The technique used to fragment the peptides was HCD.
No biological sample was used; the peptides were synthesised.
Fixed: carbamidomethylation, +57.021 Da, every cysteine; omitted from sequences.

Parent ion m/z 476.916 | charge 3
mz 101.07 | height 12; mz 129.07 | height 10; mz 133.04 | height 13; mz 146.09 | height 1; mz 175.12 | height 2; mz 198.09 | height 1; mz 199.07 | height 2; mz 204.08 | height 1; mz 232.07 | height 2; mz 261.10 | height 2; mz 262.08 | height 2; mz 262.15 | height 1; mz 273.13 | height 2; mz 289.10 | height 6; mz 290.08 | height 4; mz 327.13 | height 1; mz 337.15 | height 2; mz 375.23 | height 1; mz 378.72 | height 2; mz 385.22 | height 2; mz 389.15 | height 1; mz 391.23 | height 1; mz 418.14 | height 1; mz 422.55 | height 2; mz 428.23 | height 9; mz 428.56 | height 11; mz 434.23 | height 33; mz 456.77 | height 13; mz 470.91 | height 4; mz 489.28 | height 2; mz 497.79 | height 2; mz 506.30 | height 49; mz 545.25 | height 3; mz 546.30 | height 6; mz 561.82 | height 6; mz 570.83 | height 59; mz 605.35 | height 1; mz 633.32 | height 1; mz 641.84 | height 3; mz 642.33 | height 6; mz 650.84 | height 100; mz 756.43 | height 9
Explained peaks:
y1 +R 175.12
y2 +S 262.15
y3 +L 375.23
y4 +N 489.28
y5 +G 546.30
y7 +PL 756.43
y7++ 378.72
y8++ +R 456.77
y9++ +V 506.30
y10++ +E 570.83
y11++ +C 650.84
y11+++ 434.23
b2 +GA 129.07
b3 +C 289.10
b4 +E 418.14
b6++ +VR 337.15
y9-NH3++ 497.79
y10-H2O++ 561.82
y11-H2O++ 641.84
y11-NH3++ 642.33
a2 101.07
a3 261.10
precursor-H2O+++ 470.91
AC-CO internal 204.08
AC internal 232.07
CE-CO internal 262.08
CE internal 290.08
EVR internal 385.22
CEV internal 389.15
CEVR internal 545.25
immonium C(cam) 133.04
Candidate: GACEVRPLGNLSR
Conf.: high
PTMs: only the fixed ones
Formula: C58H101N21O19S
Calculated mass: 1427.7303 Da
Cleavages seen: 10 of 12
Precursor neutral mass: 1427.726 Da